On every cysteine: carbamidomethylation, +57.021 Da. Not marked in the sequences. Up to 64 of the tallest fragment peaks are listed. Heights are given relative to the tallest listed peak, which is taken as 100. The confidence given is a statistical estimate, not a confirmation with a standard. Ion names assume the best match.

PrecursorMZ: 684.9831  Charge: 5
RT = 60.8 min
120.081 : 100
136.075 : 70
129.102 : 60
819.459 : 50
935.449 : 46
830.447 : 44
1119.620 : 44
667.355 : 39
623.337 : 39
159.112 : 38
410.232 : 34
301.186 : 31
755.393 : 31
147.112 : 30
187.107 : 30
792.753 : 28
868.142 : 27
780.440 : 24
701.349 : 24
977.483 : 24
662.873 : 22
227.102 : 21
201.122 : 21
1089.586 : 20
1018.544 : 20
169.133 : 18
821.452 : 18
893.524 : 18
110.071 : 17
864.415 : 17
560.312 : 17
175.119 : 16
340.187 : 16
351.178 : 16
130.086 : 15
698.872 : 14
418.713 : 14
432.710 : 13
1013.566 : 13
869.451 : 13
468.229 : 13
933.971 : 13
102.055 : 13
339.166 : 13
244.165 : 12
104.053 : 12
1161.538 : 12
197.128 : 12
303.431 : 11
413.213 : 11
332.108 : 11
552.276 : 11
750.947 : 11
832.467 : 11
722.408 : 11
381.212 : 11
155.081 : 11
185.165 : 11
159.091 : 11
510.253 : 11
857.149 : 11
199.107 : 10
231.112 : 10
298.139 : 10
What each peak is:
147.112,y1 +K
381.212,y3 +SF
510.253,y4 +E
623.337,y5 +L
722.408,y6 +V
819.459,y7 +P
410.232,y7(2+)
552.276,b5
698.872,b13(2+)
792.753,b22(3+)
830.447,b23(3+) +L
868.142,b24(3+) +L
129.102,y1-18
130.086,y1-17
155.081,b2-18
102.055,imm(E)
110.071,imm(H)
120.081,imm(F)
Top hit: ATEHLSTLSEKAKPALEDLRQGLLPVLESFK
Assignment confidence: fairly high
Other possibilities: n/a
Precursor mass error: +3.7 ppm
Explained intensity: 37%
Bonds covered: 10 of 30
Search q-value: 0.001
Neutral mass: 3419.879 Da

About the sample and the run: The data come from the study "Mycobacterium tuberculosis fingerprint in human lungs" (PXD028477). Species listed for the study: Homo sapiens and Mycobacterium tuberculosis H37Rv. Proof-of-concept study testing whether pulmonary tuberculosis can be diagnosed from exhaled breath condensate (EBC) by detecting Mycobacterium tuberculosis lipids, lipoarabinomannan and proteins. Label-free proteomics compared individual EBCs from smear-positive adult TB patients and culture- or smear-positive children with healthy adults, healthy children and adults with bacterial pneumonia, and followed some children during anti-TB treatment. The sample: material: exhaled breath condensate; extract: total protein, trypsin digest. Enzyme used for proteolysis: trypsin. Data acquired on Q Exactive HF-X.